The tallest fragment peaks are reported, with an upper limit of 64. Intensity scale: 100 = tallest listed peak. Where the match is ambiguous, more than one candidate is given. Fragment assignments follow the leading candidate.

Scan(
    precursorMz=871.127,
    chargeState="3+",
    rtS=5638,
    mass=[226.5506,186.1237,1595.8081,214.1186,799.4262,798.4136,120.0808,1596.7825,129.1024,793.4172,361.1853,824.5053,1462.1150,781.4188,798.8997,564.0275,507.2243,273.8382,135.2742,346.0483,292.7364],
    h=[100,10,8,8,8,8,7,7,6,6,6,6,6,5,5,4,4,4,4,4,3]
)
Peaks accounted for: 824.5053: y8, 1595.8081: y17, 798.4136: y17^2, 214.1186: b2, 361.1853: b3, 129.1024: y1-18, 186.1237: a2, 120.0808: F immonium
Interpretation: NVFFNPILAPGGGATEMAISVGLHAK
Confidence in the match: possible, 60%
Measured neutral mass: 2610.359 Da

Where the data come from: Sample species: Fomitopsis pinicola. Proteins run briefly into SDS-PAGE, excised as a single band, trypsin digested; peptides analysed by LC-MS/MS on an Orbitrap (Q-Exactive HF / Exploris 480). The enzyme used for digestion was trypsin. These spectra were measured on Orbitrap Exploris 480.